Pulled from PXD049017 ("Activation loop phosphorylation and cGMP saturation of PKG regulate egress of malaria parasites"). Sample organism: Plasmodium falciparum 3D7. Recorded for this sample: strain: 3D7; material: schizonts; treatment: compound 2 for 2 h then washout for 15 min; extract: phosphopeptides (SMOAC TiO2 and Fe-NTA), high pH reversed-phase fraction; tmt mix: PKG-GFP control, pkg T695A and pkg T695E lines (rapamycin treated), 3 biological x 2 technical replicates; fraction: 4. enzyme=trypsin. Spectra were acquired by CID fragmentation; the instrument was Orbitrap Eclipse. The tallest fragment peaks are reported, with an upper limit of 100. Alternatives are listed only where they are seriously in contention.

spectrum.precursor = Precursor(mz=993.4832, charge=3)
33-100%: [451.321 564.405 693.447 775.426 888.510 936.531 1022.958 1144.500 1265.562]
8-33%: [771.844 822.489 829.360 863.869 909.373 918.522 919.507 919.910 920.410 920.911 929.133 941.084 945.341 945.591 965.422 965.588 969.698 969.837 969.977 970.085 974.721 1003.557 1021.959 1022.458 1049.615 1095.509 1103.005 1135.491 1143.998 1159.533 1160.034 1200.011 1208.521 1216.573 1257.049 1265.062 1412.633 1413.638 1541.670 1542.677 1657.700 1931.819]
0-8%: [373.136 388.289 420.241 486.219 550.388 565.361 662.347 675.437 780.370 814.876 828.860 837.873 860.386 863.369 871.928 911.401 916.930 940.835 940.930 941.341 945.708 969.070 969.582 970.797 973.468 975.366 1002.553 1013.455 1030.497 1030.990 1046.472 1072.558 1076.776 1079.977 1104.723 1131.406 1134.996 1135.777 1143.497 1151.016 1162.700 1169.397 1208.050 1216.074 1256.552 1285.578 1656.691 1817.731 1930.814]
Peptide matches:
1. [+304.2071]-DQNILNS[+79.9663]DQEDC[+57.0215]LINEELK[+304.2071] - secure
Mods: a TMTpro tag on the N-terminus, phosphorylation on S7, carbamidomethylation on C12 and a TMTpro tag on K19
Monoisotopic mass: 2977.4237 Da
Error: +1.4 ppm
Taxon: Plasmodium falciparum
Assignments: internal DQE (373.14) | b1 (420.24) | y1 (451.32) | internal INEE (486.22) | y2 (564.41) | b3 (662.35) | y3-H2O (675.44) | y3 (693.45) | b4 (775.43) | y4 (822.49) | b5 (888.51) | y5-H2O (918.52) | y5-NH3 (919.51) | y5 (936.53) | b6 (1002.55) | y6 (1049.62) | y7 (1162.70) | y17²⁺ (1216.07) | b9 (1412.63) | b9 13C (1413.64) | b10 (1541.67) | b10 13C (1542.68)